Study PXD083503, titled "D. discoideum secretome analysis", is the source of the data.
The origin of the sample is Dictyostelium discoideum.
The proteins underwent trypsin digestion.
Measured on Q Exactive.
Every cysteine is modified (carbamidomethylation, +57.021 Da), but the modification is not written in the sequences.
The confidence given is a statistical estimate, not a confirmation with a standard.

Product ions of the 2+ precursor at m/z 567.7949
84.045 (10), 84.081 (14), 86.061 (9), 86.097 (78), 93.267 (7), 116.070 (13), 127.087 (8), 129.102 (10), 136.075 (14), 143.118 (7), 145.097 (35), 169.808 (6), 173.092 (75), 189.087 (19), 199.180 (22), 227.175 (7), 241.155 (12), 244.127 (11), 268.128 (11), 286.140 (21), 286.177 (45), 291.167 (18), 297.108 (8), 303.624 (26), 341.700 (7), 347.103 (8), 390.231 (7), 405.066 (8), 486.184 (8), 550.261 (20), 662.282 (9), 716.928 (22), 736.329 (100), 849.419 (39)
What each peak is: y3 +SGK (291.167); y4 +V (390.231); y5 +C (550.261); y7 +GE (736.329); y8 +I (849.419); b2 +TA (173.092); b3 +L (286.177); y1-H2O (129.102); y6-NH3 (662.282); a2 (145.097); int(LI-CO) (199.180); int(LI) (227.175); int(VSG) (244.127); int(GEC) (347.103); immonium E-H2O (84.045); immonium K-NH3 (84.081); immonium L/I (86.097)
Putative peptide: TALIGECVSGK (99%)
Theoretical neutral mass: 1133.5751 Da
Precursor error: +0.2 ppm
Explained intensity: 71%
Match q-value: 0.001
Source protein: Transmembrane protein (DDB_G0273113, Q556S7)
Position in protein: 97-107
Species: Dictyostelium discoideum
Order not fixed by the main ion series: T1-A2, G5-E6, S9-K11